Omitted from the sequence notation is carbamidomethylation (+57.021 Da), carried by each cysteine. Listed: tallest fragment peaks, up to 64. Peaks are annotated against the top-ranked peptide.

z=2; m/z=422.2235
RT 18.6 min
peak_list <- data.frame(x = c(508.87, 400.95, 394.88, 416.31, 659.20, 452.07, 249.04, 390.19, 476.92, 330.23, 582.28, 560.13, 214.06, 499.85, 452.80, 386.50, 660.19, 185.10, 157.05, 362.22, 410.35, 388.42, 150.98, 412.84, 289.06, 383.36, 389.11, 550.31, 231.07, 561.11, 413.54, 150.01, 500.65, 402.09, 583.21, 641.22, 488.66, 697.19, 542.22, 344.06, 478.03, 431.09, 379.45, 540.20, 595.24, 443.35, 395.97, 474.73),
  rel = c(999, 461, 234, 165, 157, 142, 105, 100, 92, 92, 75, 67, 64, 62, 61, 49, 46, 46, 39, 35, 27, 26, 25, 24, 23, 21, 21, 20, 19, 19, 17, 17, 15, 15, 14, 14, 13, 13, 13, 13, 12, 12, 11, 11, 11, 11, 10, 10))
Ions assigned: 659.20 -> y5 | 330.23 -> y5^2 | 185.10 -> b2 +AL | 157.05 -> a2 | 660.19 -> y5 13C
Sequence: ALVEM(+15.99)HK [almost certain, 99%]
Molecular formula: C36H62N10O11S | Calculated mass: 842.4320 Da | Error: +0.5 ppm | Explained intensity: 11% | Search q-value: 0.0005 | Species: Escherichia coli | Order not fixed by the main ion series: A1-L2, V3-K7

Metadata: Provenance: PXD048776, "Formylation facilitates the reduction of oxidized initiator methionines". The specimen is from Escherichia coli. The sample: method: C18 nanoLC, Orbitrap Fusion Lumos, positive mode, DDA CID. Digestion protease: trypsin. Fragmented by CID. Fragments were measured at unit resolution, so match them within 0.5 m/z.